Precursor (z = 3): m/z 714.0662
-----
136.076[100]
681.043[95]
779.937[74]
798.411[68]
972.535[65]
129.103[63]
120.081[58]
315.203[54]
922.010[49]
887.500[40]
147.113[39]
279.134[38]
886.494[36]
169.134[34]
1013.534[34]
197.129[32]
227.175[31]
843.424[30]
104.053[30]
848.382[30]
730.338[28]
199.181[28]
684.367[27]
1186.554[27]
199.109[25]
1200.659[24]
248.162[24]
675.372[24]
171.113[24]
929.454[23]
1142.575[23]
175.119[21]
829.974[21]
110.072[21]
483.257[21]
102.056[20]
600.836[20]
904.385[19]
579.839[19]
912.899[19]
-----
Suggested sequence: VPTANVSVVDLTCRLEKPAK
ID confidence: very likely, 90%
Modified residues: none | Monoisotopic mass: 2139.1722 Da | Precursor mass error: +2.1 ppm | Backbone bonds with an ion: 9 of 19 | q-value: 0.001 | Source protein: Glyceraldehyde-3-phosphate dehydrogenase (GAPDH, P04406) | Organism: Homo sapiens
Peak assignments:
* 147.113 = y1
* 315.203 = y3
* 579.839 = y10^2+
* 779.937 = y14^2+
* 886.494 = y16^2+
* 922.010 = y17^2+
* 972.535 = y18^2+
* 681.043 = y19^3+
* 197.129 = b2
* 483.257 = b5
* 129.103 = y1-H2O
* 169.134 = a2
* 102.056 = E immonium

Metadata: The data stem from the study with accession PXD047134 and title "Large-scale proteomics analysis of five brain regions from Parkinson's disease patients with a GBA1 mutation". Organism(s): Homo sapiens. Non-targeted proteomics of post-mortem brain tissue from Parkinson's disease patients with a GBA1 mutation, idiopathic Parkinson's disease patients and matched controls. The study asks how protein levels and pathways differ between these groups across five brain regions. Experimental condition: material: brain tissue; clinical group: idiopathic Parkinson's disease. Proteins were digested with trypsin. Instrument: Q Exactive HF; fragmentation: HCD.